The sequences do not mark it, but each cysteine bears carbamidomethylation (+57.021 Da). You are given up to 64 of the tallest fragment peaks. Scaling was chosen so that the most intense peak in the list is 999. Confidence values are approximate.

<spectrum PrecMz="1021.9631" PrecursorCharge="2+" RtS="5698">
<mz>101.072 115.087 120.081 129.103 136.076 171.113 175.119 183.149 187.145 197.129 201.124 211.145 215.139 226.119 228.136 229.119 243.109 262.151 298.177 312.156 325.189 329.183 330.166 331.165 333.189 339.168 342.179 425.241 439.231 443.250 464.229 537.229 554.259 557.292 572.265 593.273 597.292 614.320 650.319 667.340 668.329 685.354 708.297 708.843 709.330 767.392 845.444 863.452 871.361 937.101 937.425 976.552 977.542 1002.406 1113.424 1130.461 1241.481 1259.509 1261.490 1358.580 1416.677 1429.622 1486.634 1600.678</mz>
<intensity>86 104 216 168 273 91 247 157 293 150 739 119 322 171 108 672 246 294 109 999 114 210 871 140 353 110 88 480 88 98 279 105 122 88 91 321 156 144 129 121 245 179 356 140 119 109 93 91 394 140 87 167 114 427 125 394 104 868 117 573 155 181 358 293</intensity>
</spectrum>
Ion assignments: 175.119 -> y1 | 262.151 -> y2 | 333.189 -> y3 | 464.229 -> y4 | 593.273 -> y5 | 708.297 -> y6 | 871.361 -> y7 | 1002.406 -> y8 | 1130.461 -> y9 | 1259.509 -> y10 | 1358.580 -> y11 | 1429.622 -> y12 | 1486.634 -> y13 | 1600.678 -> y14 | 229.119 -> b2 | 330.166 -> b3 | 443.250 -> b4 | 557.292 -> b5 | 614.320 -> b6 | 685.354 -> b7 | 1113.424 -> y9-NH3 | 1241.481 -> y10-H2O | 312.156 -> b3-H2O | 425.241 -> b4-H2O | 597.292 -> b6-NH3 | 667.340 -> b7-H2O | 668.329 -> b7-NH3 | 767.392 -> b8-NH3 | 201.124 -> a2 | 171.113 -> int(AV) | 187.145 -> int(IT-CO) | 197.129 -> int(IT-H2O) | 215.139 -> int(IT) | 228.136 -> int(LN) | 243.109 -> int(NGA) | 329.183 -> int(TLN) | 342.179 -> int(NGAV) | 101.072 -> imm. Q | 136.076 -> imm. Y
Peptide candidates:
  DITLNGAVEQMYDEMASR	99%
Modified residues: none
Mass error: +1.5 ppm
Matched intensity: 80%
Order taken from the database: D1-I2

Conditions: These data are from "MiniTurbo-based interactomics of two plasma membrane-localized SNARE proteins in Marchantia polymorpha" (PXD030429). The sample comes from Marchantia polymorpha. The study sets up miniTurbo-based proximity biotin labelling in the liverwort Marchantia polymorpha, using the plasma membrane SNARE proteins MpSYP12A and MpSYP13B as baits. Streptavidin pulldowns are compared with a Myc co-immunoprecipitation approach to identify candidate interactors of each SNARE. Digested with trypsin. How were the spectra acquired? On Q Exactive, using HCD.